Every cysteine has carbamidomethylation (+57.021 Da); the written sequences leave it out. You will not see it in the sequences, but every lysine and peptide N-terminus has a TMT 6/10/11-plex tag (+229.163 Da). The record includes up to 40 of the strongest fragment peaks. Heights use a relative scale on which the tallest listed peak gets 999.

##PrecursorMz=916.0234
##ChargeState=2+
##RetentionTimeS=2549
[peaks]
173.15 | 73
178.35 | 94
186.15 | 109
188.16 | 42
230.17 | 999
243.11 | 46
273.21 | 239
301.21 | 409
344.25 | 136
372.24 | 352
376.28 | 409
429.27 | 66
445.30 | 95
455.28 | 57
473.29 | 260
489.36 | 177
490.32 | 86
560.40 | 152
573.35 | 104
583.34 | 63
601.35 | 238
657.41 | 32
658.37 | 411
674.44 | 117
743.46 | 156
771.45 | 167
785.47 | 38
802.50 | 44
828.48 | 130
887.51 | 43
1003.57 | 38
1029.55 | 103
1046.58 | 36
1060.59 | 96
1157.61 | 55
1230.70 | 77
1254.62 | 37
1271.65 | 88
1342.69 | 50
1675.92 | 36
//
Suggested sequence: AATQGLGSNQNALK
Probability correct: 99%
Modified residues: only the fixed ones | Precursor error: -2.3 ppm | Share of listed intensity explained: 90% | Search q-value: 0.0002 | Precursor neutral mass: 1830.032 Da
Peak labels:
376.28 y1+
489.36 y2+
560.40 y3+
674.44 y4+
802.50 y5+
1003.57 y7+
1060.59 y8+
1230.70 y10+
301.21 b1+
372.24 b2+
473.29 b3+
601.35 b4+
658.37 b5+
771.45 b6+
828.48 b7+
1029.55 b9+
1157.61 b10+
1271.65 b11+
1342.69 b12+
657.41 y4-NH3+
785.47 y5-NH3+
455.28 b3-H2O+
583.34 b4-H2O+
1254.62 b11-NH3+
273.21 a1+
344.25 a2+
445.30 a3+
573.35 a4+
743.46 a6+
243.11 internal NQ
230.17 tag ion

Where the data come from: Species in the dataset: Homo sapiens and Mus musculus. Recorded for this sample: material: patient-derived xenograft tumor; clinical group: ER-positive breast cancer; fraction: 05. The digestion used trypsin. MS instrument: LTQ Orbitrap | fragmentation: HCD.